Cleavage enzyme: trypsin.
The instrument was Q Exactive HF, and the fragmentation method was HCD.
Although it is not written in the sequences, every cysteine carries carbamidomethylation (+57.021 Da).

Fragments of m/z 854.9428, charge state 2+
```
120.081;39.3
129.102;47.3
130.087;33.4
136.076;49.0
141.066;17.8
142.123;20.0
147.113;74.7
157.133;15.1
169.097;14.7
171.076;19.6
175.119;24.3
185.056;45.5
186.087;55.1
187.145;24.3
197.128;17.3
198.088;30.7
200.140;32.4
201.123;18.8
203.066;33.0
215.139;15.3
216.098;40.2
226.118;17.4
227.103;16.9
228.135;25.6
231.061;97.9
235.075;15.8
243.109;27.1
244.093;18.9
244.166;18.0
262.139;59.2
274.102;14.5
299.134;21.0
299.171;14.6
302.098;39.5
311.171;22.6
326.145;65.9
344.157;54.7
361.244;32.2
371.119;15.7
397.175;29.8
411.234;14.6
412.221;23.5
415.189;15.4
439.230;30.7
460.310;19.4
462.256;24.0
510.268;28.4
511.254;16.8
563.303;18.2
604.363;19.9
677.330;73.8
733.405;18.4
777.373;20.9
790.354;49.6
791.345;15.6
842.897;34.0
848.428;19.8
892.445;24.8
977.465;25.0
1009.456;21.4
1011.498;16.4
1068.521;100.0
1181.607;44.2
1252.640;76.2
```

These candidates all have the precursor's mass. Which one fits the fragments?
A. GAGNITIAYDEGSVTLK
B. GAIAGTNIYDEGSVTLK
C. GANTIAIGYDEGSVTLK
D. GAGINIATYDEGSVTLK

Which one? C, GANTIAIGYDEGSVTLK. b and y ion matches: 8 for A, 7 for B, 12 for C and 9 for D.

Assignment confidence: very high, 99%
Peak assignments: 129.102 (y1-H2O) | 130.087 (y1-NH3) | 136.076 (imm Y) | 147.113 (y1) | 243.109 (b3) | 274.102 (internal EGS) | 302.098 (internal DEG) | 326.145 (b4-H2O) | 344.157 (b4) | 361.244 (y3) | 439.230 (b5-H2O) | 460.310 (y4) | 510.268 (b6-H2O) | 511.254 (b6-NH3) | 604.363 (y6) | 733.405 (y7) | 848.428 (y8) | 1011.498 (y9) | 1068.521 (y10) | 1181.607 (y11) | 1252.640 (y12)